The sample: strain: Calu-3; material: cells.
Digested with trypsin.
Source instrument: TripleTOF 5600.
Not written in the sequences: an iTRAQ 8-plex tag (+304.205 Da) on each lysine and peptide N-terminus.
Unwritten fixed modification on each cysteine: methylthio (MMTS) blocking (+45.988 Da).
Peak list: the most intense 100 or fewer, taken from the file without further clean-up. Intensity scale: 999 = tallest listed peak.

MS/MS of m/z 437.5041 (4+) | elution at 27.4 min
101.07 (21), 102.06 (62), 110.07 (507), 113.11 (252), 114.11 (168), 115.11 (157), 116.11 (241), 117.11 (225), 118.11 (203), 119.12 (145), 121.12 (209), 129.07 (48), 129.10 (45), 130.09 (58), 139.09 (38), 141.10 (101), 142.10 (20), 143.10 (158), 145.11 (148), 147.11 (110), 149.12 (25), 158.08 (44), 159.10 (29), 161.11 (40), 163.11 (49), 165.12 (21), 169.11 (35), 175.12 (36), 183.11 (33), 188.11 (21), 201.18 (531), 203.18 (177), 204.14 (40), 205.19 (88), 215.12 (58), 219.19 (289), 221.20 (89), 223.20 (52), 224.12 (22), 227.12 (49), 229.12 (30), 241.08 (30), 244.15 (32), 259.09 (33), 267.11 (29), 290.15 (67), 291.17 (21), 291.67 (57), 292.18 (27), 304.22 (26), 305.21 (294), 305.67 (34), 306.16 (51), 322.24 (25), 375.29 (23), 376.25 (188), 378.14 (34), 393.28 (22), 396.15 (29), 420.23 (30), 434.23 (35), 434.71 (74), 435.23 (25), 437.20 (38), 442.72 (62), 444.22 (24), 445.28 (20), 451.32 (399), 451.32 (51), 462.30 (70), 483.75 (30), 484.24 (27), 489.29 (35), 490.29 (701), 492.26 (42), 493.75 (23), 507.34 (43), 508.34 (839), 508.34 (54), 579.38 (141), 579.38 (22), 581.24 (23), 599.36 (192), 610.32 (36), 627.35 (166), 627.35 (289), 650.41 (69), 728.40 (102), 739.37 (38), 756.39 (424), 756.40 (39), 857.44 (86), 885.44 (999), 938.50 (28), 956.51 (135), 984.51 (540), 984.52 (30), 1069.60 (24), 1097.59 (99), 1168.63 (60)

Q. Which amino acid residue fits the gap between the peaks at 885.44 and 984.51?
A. The gap equals 99.07 and corresponds to valine (V), which has a residue mass of 99.07.

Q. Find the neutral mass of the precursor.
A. It is 1745.987 Da, since (m/z − 1.00728) × 4 gives that value.

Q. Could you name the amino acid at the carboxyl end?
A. Lysine (K)

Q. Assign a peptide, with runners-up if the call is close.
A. ANHEEVLAAGK, 99%

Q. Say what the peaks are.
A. y1 (451.32), y2 (508.34), y3 (579.38), y4 (650.41), b1 (376.25), b2 (490.29), b3 (627.35), b4 (756.39), b5 (885.44), b6 (984.51), b7 (1097.59), b8 (1168.63), b3-NH3 (610.32), b3-NH3++ (305.67), b4-NH3 (739.37), b5-NH3++ (434.71), b6-H2O++ (483.75), b6-NH3++ (484.24), a2 (462.30), a3 (599.36), a4 (728.40), a5 (857.44), a6 (956.51), a7 (1069.60), internal-AG (129.07), internal-EE-H2O (241.08), internal-EE (259.09), internal-HE (267.11), imm. E (102.06), imm. H (110.07), tag ion (305.21), tag reporter (113.11), tag reporter (114.11), tag reporter (115.11), tag reporter (116.11), tag reporter (117.11), tag reporter (118.11), tag reporter (119.12), tag reporter (121.12)

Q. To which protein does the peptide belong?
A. Purine nucleoside phosphorylase (PNP, P00491), residues 255 to 265.

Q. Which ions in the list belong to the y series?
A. y1, y2, y3 and y4.